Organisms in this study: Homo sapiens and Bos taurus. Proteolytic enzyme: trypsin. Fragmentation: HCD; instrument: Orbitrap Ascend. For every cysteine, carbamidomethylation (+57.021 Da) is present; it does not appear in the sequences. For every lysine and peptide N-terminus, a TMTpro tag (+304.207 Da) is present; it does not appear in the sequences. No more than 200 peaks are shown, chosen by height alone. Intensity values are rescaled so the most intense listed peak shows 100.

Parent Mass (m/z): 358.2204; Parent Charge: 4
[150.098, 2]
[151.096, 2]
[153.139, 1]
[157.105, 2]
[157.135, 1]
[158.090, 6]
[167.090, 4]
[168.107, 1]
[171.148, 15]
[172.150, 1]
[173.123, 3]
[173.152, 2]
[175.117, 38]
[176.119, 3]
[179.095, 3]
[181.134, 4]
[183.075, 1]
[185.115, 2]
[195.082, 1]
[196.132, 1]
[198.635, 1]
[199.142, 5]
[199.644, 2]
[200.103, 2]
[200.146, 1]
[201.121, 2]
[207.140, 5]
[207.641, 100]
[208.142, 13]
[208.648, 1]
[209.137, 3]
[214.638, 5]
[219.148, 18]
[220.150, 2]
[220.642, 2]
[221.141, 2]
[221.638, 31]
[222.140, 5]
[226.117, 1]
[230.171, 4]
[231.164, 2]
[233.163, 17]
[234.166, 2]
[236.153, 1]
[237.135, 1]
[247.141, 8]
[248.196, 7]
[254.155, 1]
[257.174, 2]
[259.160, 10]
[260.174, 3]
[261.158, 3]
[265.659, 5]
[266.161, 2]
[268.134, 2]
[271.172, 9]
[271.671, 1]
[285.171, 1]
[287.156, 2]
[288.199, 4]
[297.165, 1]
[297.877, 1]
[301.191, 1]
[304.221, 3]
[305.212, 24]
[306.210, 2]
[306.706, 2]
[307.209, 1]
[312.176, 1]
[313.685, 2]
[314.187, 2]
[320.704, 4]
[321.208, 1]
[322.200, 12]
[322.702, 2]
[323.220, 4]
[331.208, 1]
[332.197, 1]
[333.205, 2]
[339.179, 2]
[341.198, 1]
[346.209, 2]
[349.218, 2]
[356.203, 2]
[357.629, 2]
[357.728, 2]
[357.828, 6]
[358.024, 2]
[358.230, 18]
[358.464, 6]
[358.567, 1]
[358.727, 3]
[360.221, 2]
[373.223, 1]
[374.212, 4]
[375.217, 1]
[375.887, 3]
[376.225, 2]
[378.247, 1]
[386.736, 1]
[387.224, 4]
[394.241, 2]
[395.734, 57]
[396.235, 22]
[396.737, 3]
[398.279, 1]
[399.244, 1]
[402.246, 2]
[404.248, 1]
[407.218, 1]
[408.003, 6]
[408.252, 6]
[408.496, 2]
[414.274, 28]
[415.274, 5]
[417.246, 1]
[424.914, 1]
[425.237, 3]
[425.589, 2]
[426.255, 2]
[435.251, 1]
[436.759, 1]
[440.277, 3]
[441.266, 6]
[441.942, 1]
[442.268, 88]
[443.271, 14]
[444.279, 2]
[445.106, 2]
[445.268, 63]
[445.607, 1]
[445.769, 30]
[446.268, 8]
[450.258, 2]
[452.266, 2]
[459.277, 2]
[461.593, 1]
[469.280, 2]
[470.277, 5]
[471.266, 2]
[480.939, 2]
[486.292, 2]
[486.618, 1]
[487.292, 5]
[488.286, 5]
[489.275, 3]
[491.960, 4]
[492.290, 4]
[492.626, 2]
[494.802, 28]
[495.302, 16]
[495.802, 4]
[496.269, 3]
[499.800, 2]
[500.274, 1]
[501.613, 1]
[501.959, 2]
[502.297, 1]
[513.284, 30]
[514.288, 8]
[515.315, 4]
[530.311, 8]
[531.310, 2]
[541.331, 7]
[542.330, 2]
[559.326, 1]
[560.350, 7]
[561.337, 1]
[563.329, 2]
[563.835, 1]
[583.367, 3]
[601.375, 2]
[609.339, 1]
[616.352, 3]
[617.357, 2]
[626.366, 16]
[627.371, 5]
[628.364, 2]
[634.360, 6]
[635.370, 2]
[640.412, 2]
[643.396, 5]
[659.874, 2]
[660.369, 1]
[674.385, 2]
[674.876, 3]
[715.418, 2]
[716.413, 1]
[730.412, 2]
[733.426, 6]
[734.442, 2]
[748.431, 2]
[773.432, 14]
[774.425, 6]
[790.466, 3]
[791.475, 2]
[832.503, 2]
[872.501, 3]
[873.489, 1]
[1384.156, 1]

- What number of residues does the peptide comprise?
  It contains 9 residues.

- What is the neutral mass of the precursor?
  1428.852 Da, found by subtracting 1.00728 from the m/z and multiplying the difference by 4.

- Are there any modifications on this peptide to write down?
  No, nothing to report.

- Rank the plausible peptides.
  HVVFIAQRR, probability 0.99

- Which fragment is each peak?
  175.117 y1 | 459.277 y3 | 530.311 y4 | 265.659 y4^2 | 643.396 y5 | 322.200 y5^2 | 790.466 y6 | 395.734 y6^2 | 445.268 y7^2 | 494.802 y8^2 | 442.268 b1 | 221.638 b1^2 | 271.172 b2^2 | 320.704 b3^2 | 394.241 b4^2 | 157.105 y1-H2O | 158.090 y1-NH3 | 314.187 y2-NH3 | 441.266 y3-H2O | 513.284 y4-NH3 | 626.366 y5-NH3 | 313.685 y5-NH3^2 | 773.432 y6-NH3 | 387.224 y6-NH3^2 | 872.501 y7-NH3 | 436.759 y7-NH3^2 | 414.274 a1 | 171.148 internal VV-CO | 199.142 internal VV | 200.103 internal AQ | 219.148 internal VF-CO | 233.163 internal FI-CO | 247.141 internal VF | 261.158 internal FI | 346.209 internal VVF | 356.203 internal AQR | 469.280 internal IAQR | 305.212 intact tag | 172.150 internal VV-CO M+1 | 176.119 y1 M+1 | 200.146 internal VV M+1 | 220.150 internal VF-CO M+1 | 222.140 b1^2 M+1 | 234.166 internal FI-CO M+1 | 266.161 y4^2 M+1 | 271.671 b2^2 M+1 | 321.208 b3^2 M+1 | 322.702 y5^2 M+1 | 396.235 y6^2 M+1 | 396.737 y6^2 M+2 | 415.274 a1 M+1 | 443.271 b1 M+1 | 444.279 b1 M+2 | 445.769 y7^2 M+1 | 446.268 y7^2 M+2 | 495.302 y8^2 M+1 | 495.802 y8^2 M+2 | 514.288 y4-NH3 M+1 | 531.310 y4 M+1 | 627.371 y5-NH3 M+1 | 791.475 y6 M+1